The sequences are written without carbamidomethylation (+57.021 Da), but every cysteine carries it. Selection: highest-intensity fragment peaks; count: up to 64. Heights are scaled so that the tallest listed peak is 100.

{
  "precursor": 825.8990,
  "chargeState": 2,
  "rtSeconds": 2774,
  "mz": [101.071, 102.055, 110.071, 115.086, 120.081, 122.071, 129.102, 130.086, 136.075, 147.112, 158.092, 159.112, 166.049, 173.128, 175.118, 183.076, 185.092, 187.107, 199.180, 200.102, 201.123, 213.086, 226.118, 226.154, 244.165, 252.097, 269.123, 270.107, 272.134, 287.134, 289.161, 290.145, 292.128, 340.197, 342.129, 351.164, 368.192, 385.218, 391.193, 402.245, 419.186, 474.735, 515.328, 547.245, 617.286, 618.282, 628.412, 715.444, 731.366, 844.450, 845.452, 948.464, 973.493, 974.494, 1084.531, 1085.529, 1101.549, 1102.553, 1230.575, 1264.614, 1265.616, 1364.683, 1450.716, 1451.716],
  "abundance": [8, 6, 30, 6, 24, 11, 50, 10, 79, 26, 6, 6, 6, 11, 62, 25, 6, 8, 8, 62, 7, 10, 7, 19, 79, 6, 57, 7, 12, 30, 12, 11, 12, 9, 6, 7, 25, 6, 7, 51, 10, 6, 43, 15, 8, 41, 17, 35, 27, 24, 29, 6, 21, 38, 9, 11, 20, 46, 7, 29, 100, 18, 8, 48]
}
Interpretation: AQSVYQ(deam)ELLAQEDR
Assignment confidence: fairly high
Share of listed intensity explained: 39%; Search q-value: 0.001; Measured neutral mass: 1649.783 Da
Peak annotations: imm(Q) 101.07 | imm(E) 102.06 | imm(Y) 136.08 | y1-NH3 158.09 | internal SV-CO 159.11 | y1 175.12 | b2-NH3 183.08 | internal SV 187.11 | b2 200.10 | b3-H2O 269.12 | b3-NH3 270.11 | y2-H2O 272.13 | b3 287.13 | y2 290.15 | b4-H2O 368.19 | y3 419.19 | y4 547.25 | y5 618.28 | y6 731.37 | y7 844.45 | y8 973.49 | y9-H2O 1084.53 | y9-H2O isotope 1085.53

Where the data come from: Proteins were cut into peptides with trypsin. Mass spectrometer: Q Exactive HF-X.